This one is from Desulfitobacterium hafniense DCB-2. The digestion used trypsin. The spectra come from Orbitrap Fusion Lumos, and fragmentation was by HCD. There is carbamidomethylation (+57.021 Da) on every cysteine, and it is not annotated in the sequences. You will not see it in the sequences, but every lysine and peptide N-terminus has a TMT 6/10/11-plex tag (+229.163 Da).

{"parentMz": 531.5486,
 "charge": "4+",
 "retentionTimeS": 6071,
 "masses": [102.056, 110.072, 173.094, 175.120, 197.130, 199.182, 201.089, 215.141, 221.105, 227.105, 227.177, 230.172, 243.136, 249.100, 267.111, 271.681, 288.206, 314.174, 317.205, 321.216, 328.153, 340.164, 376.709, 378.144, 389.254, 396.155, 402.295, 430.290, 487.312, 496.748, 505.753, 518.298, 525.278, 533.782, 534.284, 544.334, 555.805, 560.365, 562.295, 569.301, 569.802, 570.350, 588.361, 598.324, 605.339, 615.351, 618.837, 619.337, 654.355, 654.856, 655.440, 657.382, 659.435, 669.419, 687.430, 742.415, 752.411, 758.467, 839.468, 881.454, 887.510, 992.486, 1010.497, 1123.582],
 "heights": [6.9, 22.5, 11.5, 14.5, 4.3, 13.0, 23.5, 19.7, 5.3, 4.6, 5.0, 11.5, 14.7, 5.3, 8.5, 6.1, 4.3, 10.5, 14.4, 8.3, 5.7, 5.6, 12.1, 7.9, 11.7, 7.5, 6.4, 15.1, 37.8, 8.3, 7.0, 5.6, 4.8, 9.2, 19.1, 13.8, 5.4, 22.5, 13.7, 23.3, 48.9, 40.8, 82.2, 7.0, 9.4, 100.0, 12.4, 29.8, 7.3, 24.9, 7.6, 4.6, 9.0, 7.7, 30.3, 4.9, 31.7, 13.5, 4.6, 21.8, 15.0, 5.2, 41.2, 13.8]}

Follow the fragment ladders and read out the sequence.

Charge 4+ and m/z 531.5486 put the neutral mass of the precursor at 2122.165 Da.

y ions read from the C-terminal end; the starting point is water plus a proton (19.018):
y1 175.120: +156.102 = R
y2 288.206: +113.086 = L/I
y3 389.254: +101.048 = T
y4 518.298: +129.044 = E
y5 615.351: +97.053 = P
y6 752.411: +137.060 = H
y7 881.454: +129.043 = E
y8 1010.497: +129.043 = E
y9 1123.582: +113.085 = L/I
From the last y ion to the whole peptide (MH+): 999.59 = an unassigned stretch

b series, read from the N-terminus, starting from a proton (1.007):
b1 317.205: +316.198 = S with the terminal +229.16
b2 430.290: +113.085 = L/I
b3 487.312: +57.022 = G
b4 588.361: +101.049 = T
b5 687.430: +99.069 = V
b6 758.467: +71.037 = A
b7 887.510: +129.043 = E

b 887.510 plus y 1123.582 differs from the neutral mass plus two protons by 113.09 = L/I

Match = SIGTVAELIEEHPETLR, mass (calc.) = 2122.147 Da. Telling L from I takes more than these masses.

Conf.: 0.99
Marked peaks: y1+ at 175.120; y2+ at 288.206; y3+ at 389.254; y4+ at 518.298; y5+ at 615.351; y6+ at 752.411; y6++ at 376.709; y7+ at 881.454; y8+ at 1010.497; y8++ at 505.753; y9+ at 1123.582; y9++ at 562.295; y10++ at 618.837; b1+ at 317.205; b2+ at 430.290; b3+ at 487.312; b4+ at 588.361; b5+ at 687.430; b6+ at 758.467; b7+ at 887.510; y5-NH3+ at 598.324; y8-H2O+ at 992.486; y8-H2O++ at 496.748; b4-H2O+ at 570.350; b5-H2O+ at 669.419; a2+ at 402.295; a4+ at 560.365; a5+ at 659.435; int(AE-CO) at 173.094; int(TL-H2O) at 197.130; int(LI-CO) at 199.182; int(AE) at 201.089; int(TL) at 215.141; int(PE) at 227.105; int(LI) at 227.177; int(EL) at 243.136; int(EH-H2O) at 249.100; int(EH) at 267.111; int(AEL) at 314.174; int(PET) at 328.153; int(EEH-H2O) at 378.144; int(EEH) at 396.155; imm E at 102.056; imm H at 110.072; whole tag at 230.172